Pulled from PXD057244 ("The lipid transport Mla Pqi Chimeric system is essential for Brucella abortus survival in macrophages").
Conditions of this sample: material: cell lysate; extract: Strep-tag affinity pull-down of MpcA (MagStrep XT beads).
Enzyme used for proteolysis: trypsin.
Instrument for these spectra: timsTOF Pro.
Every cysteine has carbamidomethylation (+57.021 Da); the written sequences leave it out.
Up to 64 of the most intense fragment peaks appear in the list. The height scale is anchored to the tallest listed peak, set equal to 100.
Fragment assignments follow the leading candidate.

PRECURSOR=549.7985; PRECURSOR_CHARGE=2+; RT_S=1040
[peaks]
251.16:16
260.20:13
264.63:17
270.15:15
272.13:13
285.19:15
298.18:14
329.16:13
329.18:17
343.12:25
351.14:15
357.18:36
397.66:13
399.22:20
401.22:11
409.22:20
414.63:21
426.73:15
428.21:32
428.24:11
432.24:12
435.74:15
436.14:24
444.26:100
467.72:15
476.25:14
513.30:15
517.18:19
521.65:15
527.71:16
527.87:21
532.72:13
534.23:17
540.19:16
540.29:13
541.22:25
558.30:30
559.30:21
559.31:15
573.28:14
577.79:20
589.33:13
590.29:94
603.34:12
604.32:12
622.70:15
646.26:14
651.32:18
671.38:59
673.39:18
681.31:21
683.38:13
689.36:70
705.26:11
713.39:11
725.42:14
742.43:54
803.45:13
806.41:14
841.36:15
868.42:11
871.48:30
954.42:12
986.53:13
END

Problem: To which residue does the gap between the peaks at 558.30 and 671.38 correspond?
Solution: Gap: 113.08 | Match: leucine or isoleucine (L/I) | Residue mass: 113.08

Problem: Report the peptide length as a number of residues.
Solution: It has 10 residues.

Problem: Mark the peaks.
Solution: 444.26: y4, 558.30: y5 +N, 671.38: y6 +I, 742.43: y7 +A, 435.74: y8^2 +Q, 357.18: b3 +LDQ, 428.21: b4 +A, 540.29: y5-H2O, 426.73: y8-H2O^2, 806.41: b8-NH3, 329.18: a3, 270.15: PAT internal

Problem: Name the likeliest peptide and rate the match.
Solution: LDQAINPATR
ID confidence: 99%

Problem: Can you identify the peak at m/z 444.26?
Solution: The peak at m/z 444.26 is y4: the last 4 residues (PATR), charge 1+.